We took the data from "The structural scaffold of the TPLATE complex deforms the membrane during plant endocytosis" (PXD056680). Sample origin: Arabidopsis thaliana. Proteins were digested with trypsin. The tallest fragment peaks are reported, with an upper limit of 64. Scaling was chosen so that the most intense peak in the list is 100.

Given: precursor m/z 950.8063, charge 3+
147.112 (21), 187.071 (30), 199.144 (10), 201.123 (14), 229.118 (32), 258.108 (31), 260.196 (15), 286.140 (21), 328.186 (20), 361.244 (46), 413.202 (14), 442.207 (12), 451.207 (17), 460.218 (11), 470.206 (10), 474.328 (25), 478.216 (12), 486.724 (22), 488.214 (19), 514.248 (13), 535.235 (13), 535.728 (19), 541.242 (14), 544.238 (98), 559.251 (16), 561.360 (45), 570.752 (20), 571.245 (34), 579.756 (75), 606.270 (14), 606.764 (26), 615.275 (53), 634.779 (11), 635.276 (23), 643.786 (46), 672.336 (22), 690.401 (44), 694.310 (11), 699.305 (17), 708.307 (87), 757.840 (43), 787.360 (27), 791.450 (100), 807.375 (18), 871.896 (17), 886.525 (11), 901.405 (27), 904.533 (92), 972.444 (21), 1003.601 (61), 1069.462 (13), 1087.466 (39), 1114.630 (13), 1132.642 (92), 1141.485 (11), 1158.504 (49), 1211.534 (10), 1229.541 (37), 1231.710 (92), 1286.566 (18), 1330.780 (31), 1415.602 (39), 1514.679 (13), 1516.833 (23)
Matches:
1. (cam)-EAMGFALDNADAAGEVVEVLTESLTLK (prob. 0.60)
2. E(cam)AMGFALDNADAAGEVVEVLTESLTLK (prob. 0.25)
The fragments leave the site open.
Marked peaks, assuming the first:
* 147.11 = y1
* 187.07 = b1
* 258.11 = b2
* 260.20 = y2
* 286.14 = int GEV
* 328.19 = int EVV
* 361.24 = y3
* 474.33 = y4
* 561.36 = y5
* 690.40 = y6
* 791.45 = y7
* 886.53 = y8-H2O
* 904.53 = y8
* 1003.60 = y9
* 1114.63 = y10-H2O
* 1132.64 = y10
* 1231.71 = y11
* 1330.78 = y12
* 1516.83 = y14